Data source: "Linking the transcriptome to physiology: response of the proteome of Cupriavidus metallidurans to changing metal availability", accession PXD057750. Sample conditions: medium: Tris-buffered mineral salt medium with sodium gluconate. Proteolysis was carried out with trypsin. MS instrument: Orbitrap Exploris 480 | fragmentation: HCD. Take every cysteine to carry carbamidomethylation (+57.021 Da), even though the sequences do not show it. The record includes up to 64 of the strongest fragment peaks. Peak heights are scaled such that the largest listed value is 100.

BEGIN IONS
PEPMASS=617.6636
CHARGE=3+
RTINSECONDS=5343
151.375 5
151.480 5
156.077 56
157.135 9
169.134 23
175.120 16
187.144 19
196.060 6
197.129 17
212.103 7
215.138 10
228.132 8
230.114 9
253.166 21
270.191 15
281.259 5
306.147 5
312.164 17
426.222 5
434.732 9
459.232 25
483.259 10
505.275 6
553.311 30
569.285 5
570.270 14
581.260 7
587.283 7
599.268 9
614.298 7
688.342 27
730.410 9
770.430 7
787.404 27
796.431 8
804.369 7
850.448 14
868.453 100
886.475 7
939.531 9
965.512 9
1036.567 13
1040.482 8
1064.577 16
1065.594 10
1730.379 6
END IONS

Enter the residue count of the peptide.
It contains 17 residues.

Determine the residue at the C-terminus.
Residue: histidine (H).

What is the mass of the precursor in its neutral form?
Using (m/z − 1.00728) × 3, the mass is 1849.969 Da.

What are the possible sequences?
LRPGEISDPVVTQFGVH
Est. probability: 99%
Lower-ranked matches: none found

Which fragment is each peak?
156.077: y1
169.134: PV-CO internal
175.120: b3-H2O++
197.129: PV internal
212.103: TQ-H2O internal
230.114: TQ internal
253.166: b2-NH3
270.191: b2
312.164: y3
426.222: b8-NH3++
434.732: b8++
459.232: y4
483.259: b9++
553.311: b5
570.270: y5-NH3
587.283: y5
599.268: PGEISD internal
688.342: y6
787.404: y7
850.448: b8-H2O
868.453: b8
886.475: y8
965.512: b9
1064.577: b10

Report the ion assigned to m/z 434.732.
The ion at m/z 434.732 is b8++, corresponding to the first 8 residues (LRPGEISD), charge 2+.

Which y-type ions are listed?
y1, y3, y4, y5, y6, y7 and y8.

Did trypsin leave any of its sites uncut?
No missed sites.

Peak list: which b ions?
b2, b5, b8, b9 and b10.